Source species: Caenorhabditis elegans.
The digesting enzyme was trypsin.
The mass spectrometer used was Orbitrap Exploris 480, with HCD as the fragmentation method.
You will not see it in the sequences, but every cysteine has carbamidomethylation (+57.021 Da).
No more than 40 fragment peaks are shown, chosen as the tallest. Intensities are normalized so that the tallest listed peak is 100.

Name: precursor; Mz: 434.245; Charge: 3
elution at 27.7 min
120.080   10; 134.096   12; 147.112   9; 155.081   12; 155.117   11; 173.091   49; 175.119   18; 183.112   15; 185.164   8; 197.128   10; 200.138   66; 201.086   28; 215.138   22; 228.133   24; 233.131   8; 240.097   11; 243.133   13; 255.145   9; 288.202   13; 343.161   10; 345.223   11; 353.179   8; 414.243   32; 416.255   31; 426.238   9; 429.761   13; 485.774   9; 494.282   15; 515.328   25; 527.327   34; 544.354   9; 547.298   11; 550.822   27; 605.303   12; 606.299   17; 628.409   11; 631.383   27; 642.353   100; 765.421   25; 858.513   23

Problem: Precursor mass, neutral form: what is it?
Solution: Applying (m/z − 1.00728) × 3 yields 1299.713 Da.

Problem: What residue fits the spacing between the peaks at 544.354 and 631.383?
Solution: A residue mass of 87.032, that of serine (S), matches the observed gap of 87.029.

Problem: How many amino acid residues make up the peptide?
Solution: It has 11 residues.

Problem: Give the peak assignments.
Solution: 147.112 [y1], 173.091 [a2], 200.138 [y3-NH3^2], 201.086 [b2], 429.761 [y7^2], 494.282 [y8^2], 527.327 [y4-NH3], 544.354 [y4], 550.822 [y9^2], 631.383 [y5], 858.513 [y7]

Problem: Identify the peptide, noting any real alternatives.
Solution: {"AELENLSQLRK": 0.99}

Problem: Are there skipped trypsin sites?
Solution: The missed-cleavage count is 1, with no cut after R10.

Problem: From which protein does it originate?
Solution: Spectrin beta chain (unc-70, E0AHA7), residues 891 to 901.